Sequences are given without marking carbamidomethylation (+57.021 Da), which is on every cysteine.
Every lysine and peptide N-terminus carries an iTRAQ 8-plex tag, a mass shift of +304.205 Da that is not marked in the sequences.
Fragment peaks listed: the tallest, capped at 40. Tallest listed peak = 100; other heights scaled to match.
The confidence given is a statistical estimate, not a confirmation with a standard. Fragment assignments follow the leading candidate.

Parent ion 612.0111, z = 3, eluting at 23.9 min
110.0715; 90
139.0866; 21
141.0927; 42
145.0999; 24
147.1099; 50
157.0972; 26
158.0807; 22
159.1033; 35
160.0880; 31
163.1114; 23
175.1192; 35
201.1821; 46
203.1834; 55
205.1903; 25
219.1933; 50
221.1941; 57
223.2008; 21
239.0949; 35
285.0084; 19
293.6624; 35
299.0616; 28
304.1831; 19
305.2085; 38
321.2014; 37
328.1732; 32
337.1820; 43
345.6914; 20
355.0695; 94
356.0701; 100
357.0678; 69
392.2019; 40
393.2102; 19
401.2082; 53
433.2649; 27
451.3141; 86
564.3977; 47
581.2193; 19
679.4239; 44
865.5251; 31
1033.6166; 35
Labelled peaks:
mz,ion
451.3141,y1
564.3977,y2
679.4239,y3
865.5251,y5
1033.6166,y7
433.2649,b1
293.6624,b2^2+
337.1820,b3^2+
401.2082,b4^2+
328.1732,b3-18^2+
392.2019,b4-18^2+
110.0715,imm. H
305.2085,cleaved tag
Peptide: QH[Oxidation]SQPASVDLK (70%)
Observed mass: 1833.011 Da

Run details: This sample is of Penaeus vannamei origin. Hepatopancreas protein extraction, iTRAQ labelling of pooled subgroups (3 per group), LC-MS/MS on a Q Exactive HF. Sample details: material: hepatopancreas; treatment: white spot syndrome virus infection; time: 12 h post infection. Digest: trypsin. Recorded on Q Exactive HF.